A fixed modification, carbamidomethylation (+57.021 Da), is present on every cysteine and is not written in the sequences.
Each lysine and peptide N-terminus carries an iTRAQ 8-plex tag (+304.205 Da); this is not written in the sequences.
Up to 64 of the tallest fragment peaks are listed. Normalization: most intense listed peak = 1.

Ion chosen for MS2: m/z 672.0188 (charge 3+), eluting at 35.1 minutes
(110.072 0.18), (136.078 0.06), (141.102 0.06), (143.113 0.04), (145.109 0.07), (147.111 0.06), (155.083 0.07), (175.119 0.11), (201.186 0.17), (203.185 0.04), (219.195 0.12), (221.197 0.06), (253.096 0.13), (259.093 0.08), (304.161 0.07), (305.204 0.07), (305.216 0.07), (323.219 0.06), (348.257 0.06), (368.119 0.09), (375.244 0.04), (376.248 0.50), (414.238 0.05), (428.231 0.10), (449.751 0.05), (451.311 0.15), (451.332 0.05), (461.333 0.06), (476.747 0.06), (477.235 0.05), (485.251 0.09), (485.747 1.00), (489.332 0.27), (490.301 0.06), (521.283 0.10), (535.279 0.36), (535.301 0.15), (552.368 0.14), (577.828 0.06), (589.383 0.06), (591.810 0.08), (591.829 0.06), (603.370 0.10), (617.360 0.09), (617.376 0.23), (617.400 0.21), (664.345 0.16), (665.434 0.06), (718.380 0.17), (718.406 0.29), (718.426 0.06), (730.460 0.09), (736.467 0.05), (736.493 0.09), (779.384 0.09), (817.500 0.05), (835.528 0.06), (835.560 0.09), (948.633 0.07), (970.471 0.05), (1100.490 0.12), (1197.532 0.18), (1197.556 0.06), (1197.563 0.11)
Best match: ALQISPGTYDENVFR
Match confidence: almost certain
Elemental formula: C83[13C]7H140N23[15N]O28; Theoretical neutral mass: 2013.0474 Da; Intensity explained: 24%; Bond coverage: 8 of 14; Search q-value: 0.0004; Precursor neutral mass: 2013.035 Da; Order not shown by the fragments: I4-S5, G7-D10, N12-F14
Fragment ions: 136.078 -> immonium Y; 175.119 -> y1; 348.257 -> a1; 376.248 -> b1; 461.333 -> a2; 489.332 -> b2; 535.301 -> y4; 617.400 -> b3; 664.345 -> y5; 817.500 -> b5; 1100.490 -> y9; 1197.556 -> y10

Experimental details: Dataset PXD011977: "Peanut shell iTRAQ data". The sample originates from Arachis hypogaea. Recorded for this sample: run type: fraction series; material: shell; extract: high-pH reversed-phase peptide fraction; itraq channels: mixed treatment conditions. Digestion: trypsin. Source instrument: TripleTOF 5600.